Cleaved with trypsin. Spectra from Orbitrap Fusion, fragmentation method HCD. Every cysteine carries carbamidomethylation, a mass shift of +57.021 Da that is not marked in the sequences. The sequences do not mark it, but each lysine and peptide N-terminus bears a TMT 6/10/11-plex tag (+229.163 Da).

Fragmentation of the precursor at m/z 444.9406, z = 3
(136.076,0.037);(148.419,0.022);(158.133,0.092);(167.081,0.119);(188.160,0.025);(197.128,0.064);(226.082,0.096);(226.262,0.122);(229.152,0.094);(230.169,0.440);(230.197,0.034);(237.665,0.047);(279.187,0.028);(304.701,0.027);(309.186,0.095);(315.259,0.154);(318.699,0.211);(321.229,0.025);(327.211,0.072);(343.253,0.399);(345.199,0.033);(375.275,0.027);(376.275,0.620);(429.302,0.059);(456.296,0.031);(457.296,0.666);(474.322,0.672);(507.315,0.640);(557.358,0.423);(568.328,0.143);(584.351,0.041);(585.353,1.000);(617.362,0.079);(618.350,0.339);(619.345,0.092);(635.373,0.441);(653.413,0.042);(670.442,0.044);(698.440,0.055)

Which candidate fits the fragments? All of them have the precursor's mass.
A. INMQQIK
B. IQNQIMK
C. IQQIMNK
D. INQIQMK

D - INQIQMK. b and y ions with a match: 3 for A, 4 for B, 2 for C and 7 for D.

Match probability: 99%
Annotation: 376.28 is y1 +K, 507.32 is y2 +M, 635.37 is y3 +Q, 343.25 is b1 +I, 457.30 is b2 +N, 585.35 is b3 +Q, 698.44 is b4 +I, 617.36 is y3-H2O, 618.35 is y3-NH3, 568.33 is b3-NH3, 315.26 is a1, 429.30 is a2, 557.36 is a3, 670.44 is a4, 230.17 is tag ion